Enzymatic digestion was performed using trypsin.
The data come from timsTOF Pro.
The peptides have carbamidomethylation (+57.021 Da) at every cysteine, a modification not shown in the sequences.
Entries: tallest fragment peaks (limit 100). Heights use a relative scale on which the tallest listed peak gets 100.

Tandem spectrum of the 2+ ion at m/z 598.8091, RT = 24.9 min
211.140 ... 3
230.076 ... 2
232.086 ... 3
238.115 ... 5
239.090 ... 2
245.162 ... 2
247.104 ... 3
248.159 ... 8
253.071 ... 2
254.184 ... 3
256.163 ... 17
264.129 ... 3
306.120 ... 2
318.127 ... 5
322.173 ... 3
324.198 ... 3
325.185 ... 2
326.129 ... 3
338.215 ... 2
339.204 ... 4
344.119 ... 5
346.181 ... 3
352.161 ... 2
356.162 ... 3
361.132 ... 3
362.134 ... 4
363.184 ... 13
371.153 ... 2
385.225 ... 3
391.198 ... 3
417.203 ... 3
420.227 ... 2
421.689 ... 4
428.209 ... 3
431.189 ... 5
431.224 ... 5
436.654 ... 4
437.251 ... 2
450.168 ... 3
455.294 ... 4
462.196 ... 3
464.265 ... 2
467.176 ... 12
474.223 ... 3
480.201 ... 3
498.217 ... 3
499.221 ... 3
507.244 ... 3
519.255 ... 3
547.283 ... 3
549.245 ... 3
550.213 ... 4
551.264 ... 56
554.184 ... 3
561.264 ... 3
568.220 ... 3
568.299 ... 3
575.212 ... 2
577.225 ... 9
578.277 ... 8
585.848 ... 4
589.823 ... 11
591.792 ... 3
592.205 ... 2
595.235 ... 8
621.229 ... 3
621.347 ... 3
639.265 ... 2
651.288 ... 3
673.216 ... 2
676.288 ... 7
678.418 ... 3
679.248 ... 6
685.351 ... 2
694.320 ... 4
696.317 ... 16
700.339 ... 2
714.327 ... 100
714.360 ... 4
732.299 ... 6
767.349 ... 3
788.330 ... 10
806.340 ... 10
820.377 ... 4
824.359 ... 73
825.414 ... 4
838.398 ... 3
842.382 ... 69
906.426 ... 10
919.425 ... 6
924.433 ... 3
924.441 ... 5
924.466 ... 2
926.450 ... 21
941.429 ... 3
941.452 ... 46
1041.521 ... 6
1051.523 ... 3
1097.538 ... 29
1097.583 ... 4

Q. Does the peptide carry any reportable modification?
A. Nope.

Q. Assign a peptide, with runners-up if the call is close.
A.
1. VGVVQYSTDTK [firm]

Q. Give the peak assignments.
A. 248.159 y2; 256.163 b3; 318.127 int. TDT; 363.184 y3; 391.198 int. VQY; 421.689 y7²⁺; 467.176 int. YSTD; 551.264 y5; 696.317 y6-H2O; 714.327 y6; 842.382 y7; 924.433 y8-NH3; 941.452 y8; 1097.538 y10